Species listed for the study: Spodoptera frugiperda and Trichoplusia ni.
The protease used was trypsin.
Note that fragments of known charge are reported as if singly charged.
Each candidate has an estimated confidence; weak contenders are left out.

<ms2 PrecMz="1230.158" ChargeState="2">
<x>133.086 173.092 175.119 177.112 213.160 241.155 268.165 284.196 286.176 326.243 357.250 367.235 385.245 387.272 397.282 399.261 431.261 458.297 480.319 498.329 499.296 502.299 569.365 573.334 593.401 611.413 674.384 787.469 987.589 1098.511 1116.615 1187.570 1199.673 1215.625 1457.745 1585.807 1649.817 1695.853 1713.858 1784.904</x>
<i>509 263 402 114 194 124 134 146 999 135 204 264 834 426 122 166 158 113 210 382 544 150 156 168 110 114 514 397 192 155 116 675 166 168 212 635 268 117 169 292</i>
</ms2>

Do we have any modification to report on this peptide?
Yes, modified as follows: oxidation on M13.

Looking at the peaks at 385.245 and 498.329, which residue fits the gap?
It works out to 113.084, which fits leucine or isoleucine (L/I) (residue mass 113.084).

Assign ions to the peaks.
ion	m/z
b2	173.09
y1	175.12
internal LV	213.16
b3-H2O	268.17
internal ALV	284.20
b3	286.18
internal LVI	326.24
a4	357.25
b4-H2O	367.24
b4	385.25
y3	387.27
internal ALVI	397.28
b5-H2O	480.32
b5	498.33
y4	502.30
y5	573.33
b6-H2O	593.40
b6	611.41
y6	674.38
y7	787.47
y9	987.59
y13-CH4SO	1457.75
y15-CH4SO	1585.81
y15	1649.82
y16-CH4SO	1713.86
y17-CH4SO	1784.90

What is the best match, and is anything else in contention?
TALVILAQGAEEM[+15.9949]ETVITADVLR [99%]

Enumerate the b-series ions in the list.
b2, b3, b4, b5 and b6.

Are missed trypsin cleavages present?
None.